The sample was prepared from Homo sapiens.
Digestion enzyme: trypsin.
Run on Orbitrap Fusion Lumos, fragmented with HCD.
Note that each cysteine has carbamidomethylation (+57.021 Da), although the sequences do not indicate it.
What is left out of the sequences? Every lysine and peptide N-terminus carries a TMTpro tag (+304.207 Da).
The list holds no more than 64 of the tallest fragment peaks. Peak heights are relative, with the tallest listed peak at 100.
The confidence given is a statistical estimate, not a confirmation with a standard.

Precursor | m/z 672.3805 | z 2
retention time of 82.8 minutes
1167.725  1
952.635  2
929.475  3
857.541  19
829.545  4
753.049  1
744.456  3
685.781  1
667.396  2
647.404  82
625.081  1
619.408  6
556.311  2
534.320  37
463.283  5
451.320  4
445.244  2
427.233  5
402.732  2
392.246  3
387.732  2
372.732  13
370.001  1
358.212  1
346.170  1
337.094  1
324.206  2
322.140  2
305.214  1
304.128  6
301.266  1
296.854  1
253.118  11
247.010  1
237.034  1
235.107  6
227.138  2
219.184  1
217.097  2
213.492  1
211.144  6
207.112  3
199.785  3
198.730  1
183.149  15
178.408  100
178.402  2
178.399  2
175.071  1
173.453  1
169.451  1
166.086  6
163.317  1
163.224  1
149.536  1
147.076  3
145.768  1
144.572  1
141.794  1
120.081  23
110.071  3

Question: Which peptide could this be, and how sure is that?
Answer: SAALPIFSSF [99%]

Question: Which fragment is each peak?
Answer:
ion	m/z
y1	166.086
y2	253.118
b1	392.246
b2	463.283
b3	534.320
b4	647.404
b5	744.456
b6	857.541
y2-H2O	235.107
y3-H2O	322.140
a4	619.408
a6	829.545
SS-CO internal	147.076
SS internal	175.071
LP-CO internal	183.149
LP internal	211.144
PIF internal	358.212
PIFS internal	445.244
immonium F	120.081
cleaved tag	305.214

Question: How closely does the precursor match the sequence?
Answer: The theoretical value, m/z 672.3801, yields a relative error of +0.5 ppm.

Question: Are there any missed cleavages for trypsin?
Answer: Missed cleavages: none.